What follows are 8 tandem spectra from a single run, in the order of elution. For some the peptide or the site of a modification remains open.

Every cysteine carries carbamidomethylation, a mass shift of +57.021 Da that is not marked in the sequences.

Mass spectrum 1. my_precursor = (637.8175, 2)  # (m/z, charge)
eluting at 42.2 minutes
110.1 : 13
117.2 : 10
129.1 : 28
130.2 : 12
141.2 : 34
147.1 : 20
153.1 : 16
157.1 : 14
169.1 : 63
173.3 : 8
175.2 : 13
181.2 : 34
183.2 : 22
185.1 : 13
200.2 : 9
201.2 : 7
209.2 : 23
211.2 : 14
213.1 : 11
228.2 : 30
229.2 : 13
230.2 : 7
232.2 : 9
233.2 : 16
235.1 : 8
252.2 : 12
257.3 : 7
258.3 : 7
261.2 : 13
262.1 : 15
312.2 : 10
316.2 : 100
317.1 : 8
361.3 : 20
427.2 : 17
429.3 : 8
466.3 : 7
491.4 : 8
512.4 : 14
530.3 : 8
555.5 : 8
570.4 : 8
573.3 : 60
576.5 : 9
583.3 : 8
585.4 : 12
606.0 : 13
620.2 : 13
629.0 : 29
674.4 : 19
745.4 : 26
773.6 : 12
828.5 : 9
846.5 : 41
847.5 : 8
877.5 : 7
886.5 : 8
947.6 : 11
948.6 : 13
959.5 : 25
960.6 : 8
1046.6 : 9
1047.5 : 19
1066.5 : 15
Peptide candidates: {"(+26)-AAM(ox)LTATPDVDK": "probable"}
Mods: an acetaldehyde adduct on the N-terminus and oxidation on M3
Labelled peaks:
y1 147.1
y2 262.1
y3 361.3
y5 573.3
y6 674.4
y7 745.4
y8 846.5
y9 959.5
b2 169.1
b3 316.2
b4 429.3
b5 530.3
y1-18 129.1
b5-18 512.4
b6-18 583.3
a2 141.2
precursor-18^2 629.0
y8 isotope 847.5
y9 isotope 960.6

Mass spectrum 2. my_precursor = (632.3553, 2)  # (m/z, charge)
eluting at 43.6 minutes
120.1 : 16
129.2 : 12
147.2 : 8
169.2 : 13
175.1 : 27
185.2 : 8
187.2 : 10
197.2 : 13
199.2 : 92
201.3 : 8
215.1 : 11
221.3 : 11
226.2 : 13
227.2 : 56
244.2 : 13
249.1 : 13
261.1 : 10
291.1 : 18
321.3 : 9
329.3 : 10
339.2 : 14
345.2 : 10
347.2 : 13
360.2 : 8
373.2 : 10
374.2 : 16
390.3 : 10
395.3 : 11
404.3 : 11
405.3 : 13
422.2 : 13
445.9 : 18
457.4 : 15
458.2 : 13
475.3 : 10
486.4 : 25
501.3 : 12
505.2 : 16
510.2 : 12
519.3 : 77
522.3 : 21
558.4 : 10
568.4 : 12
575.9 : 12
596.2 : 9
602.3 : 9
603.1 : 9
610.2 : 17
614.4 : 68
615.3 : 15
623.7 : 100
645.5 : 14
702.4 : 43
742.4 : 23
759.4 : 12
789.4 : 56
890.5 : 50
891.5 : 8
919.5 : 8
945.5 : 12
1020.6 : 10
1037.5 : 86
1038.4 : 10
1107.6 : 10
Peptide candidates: {"IIFTSGSTGRPK": "confident"}
Mods: none
Cleavage: one end was not made by the enzyme
Labelled peaks:
y1 147.2
y2 244.2
y5 558.4
y6 645.5
y7 702.4
y8 789.4
y8^2 395.3
y9 890.5
y9^2 445.9
y10 1037.5
y10^2 519.3
y11^2 575.9
b2 227.2
b3 374.2
b4 475.3
b10 1020.6
y1-18 129.2
y2-18 226.2
a2 199.2
y4 or b4-18 457.4
precursor-18^2 623.7
Imm-F 120.1
y9 isotope 891.5
y10 isotope 1038.4

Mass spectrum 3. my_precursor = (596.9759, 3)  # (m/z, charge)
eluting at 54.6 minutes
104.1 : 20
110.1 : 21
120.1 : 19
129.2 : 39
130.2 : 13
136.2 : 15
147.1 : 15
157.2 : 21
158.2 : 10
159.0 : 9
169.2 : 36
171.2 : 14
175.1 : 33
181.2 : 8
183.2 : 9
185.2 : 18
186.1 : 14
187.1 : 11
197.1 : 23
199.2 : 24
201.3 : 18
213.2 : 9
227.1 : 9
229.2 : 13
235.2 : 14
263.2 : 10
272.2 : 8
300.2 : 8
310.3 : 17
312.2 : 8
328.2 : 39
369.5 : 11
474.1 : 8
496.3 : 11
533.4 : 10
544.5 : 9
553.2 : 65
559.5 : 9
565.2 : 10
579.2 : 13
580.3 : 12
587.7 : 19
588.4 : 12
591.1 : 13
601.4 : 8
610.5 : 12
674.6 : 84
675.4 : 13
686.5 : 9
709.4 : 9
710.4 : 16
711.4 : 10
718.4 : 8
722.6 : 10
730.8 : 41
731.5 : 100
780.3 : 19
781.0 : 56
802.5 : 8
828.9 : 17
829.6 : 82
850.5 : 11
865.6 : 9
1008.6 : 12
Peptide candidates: {"MPVLGADREWHAIHR picked at isotope +1": "confident"}
Mods: none
Labelled peaks:
y1 175.1
y2 312.2
y3^2 213.2
y4 496.3
y9^2 610.5
y11^2 674.6
y12^2 730.8
y13^2 780.3
y14^2 828.9
b2 229.2
b3 328.2
y6-17 802.5
a3 300.2
y8^2 or y14^3 553.2
Imm-M 104.1
Imm-H 110.1

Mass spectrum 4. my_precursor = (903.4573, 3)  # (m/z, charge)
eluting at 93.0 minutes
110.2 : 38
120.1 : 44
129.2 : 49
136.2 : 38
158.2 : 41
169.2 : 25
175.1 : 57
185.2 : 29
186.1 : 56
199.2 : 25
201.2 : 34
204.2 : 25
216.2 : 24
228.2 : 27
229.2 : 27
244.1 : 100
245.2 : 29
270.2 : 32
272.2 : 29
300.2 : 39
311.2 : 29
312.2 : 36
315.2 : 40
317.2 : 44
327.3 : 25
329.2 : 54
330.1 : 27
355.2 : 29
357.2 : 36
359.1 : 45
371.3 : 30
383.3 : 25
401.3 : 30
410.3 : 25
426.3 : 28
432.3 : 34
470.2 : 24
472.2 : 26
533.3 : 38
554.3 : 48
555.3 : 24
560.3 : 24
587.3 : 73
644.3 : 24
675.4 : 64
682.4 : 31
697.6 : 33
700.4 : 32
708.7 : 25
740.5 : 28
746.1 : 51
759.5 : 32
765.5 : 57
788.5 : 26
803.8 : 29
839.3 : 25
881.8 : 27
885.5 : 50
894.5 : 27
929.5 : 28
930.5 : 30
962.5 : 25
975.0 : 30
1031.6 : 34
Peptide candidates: {"AGDLAAM(ox)LTNLEPHDVLFIDEIHR picked at isotope +2": "probable"}
Mods: oxidation on M7
Labelled peaks:
y1 175.1
y2 312.2
y4 554.3
y7 929.5
y11^2 697.6
y12^2 746.1
y16^2 975.0
b3 244.1
b4 357.2
b8 759.5
a3 216.2
Imm-H 110.2
Imm-F 120.1

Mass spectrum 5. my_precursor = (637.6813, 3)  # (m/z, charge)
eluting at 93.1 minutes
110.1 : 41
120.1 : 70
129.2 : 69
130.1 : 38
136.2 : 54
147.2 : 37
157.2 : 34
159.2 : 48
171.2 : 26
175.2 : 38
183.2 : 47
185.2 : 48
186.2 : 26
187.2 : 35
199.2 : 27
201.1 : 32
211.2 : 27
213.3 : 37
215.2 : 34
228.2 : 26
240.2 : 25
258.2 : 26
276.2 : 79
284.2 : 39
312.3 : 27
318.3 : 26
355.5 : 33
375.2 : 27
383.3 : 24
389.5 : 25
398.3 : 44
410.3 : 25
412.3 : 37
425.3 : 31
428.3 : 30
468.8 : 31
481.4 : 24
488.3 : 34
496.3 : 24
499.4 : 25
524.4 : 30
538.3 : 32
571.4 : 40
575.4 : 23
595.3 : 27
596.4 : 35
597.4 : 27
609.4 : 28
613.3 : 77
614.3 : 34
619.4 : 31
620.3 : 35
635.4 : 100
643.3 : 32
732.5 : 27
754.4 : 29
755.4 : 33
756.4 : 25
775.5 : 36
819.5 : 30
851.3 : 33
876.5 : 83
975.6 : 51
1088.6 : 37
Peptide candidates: {"(ac)-SQGIANPILVGAIPFDTR": "likely"}
Labelled peaks:
y1 175.2
y2 276.2
y4 538.3
y5 635.4
y5^2 318.3
y7 819.5
y8 876.5
y9 975.6
y9^2 488.3
y10 1088.6
b2 258.2
b4 428.3
b5 499.4
b6 613.3
b9^2 468.8
b6-18 595.3
b4-18 or y7^2 410.3
Imm-F 120.1
b6 isotope 614.3

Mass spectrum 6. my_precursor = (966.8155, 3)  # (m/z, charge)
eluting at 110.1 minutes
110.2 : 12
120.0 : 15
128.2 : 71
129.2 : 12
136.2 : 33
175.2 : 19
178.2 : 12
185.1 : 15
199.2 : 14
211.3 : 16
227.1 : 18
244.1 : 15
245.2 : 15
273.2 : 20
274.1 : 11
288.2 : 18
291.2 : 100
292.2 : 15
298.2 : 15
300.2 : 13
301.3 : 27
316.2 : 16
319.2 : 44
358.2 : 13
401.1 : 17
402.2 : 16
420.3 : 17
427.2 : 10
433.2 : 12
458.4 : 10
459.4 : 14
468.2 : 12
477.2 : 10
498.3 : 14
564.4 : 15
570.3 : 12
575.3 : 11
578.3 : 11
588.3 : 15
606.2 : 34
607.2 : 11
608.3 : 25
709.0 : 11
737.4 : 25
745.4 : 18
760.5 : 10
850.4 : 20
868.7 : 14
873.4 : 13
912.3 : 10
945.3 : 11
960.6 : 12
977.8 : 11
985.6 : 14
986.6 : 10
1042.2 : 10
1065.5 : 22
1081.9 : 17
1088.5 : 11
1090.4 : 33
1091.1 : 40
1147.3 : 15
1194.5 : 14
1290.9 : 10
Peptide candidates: {"(ac)-LYTGEIPLFSHYQIESQIESAFQR": "probable"}
Mods: acetylation on the N-terminus
Labelled peaks:
y1 175.2
y5 608.3
y6 737.4
y7 850.4
y9 1065.5
y10 1194.5
y14^2 868.7
y15^2 912.3
y16^2 985.6
y17^2 1042.2
y18^2 1090.4
y19^2 1147.3
y22^2 1290.9
b2 319.2
b3 420.3
b4 477.2
b5 606.2
b2-18 301.3
b5-18 588.3
a1 128.2
a2 291.2
a5 578.3
Imm-H 110.2
Imm-F 120.0
Imm-Y 136.2
b5 isotope 607.2

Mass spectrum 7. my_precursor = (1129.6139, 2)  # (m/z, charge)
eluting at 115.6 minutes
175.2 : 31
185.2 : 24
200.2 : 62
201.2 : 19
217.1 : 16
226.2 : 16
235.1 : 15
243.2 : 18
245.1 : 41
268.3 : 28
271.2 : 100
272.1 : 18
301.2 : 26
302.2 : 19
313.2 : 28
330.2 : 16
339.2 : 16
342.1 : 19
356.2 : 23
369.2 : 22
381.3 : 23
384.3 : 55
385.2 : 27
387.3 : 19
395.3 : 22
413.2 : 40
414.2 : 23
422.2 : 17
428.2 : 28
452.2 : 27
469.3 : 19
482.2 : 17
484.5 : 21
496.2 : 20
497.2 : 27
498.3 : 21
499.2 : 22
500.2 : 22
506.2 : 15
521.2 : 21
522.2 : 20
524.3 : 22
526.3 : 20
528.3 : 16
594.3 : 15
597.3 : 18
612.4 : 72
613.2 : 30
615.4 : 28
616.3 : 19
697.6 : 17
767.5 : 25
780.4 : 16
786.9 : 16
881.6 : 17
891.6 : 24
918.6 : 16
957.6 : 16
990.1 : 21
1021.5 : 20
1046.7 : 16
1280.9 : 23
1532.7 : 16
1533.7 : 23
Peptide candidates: {"AQALLDIPM(ox)LEQYIELVGPK picked at isotope +1": "probable"}
Mods: oxidation on M9
Labelled peaks:
y3 301.2
y8 918.6
y9 1046.7
y13 1532.7
b2 200.2
b3 271.2
b4 384.3
b5 497.2
b6 612.4
y2-18 226.2
b6-18 594.3
a3 243.2
a4 356.2
a5 469.3
b6 isotope 613.2

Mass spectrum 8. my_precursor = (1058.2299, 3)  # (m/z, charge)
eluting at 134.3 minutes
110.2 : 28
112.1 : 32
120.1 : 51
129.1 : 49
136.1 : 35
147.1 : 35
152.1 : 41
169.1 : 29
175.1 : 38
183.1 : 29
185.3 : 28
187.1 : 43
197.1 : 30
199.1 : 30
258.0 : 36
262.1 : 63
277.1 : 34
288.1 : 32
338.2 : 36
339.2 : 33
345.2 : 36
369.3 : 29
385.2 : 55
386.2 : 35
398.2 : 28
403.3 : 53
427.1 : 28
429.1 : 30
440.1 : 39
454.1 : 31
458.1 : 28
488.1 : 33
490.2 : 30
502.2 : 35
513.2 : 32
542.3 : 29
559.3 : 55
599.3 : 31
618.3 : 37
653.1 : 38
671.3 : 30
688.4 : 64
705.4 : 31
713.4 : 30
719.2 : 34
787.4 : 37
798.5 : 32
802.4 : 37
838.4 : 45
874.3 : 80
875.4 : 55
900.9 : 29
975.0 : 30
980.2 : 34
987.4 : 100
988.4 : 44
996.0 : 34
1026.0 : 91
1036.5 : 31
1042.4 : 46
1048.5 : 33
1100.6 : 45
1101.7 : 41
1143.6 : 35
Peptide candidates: {"LKDFNITTDLGPASQEVELIISVEGVQQK picked at isotope +1": "probable"}
Mods: none
Labelled peaks:
y1 147.1
y3 403.3
y4 502.2
y5 559.3
y6 688.4
y7 787.4
y8 874.3
y9 987.4
y10 1100.6
b5 618.3
b9 1048.5
b18^2 980.2
b19^2 1036.5
y1-18 129.1
y3-18 385.2
y5-17 542.3
b6-18 713.4
b10-18 1143.6
Imm-F 120.1
y8 isotope 875.4
y9 isotope 988.4

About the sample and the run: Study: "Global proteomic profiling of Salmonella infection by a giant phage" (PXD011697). Cells pelleted, boiled in SDS buffer, separated on 12% SDS-PAGE, each lane cut into six slices, reduced (TCEP), alkylated (iodoacetamide), trypsin digested in gel; HPLC-ESI-MS/MS on Orbitrap Fusion Lumos. Recorded for this sample: organism: Salmonella enterica serovar Typhimurium; material: cells; medium: M9CA medium with glucose. The protease here was trypsin. For these measurements the instrument was Orbitrap Fusion Lumos. The fragment scans are low resolution (about ±0.5 m/z).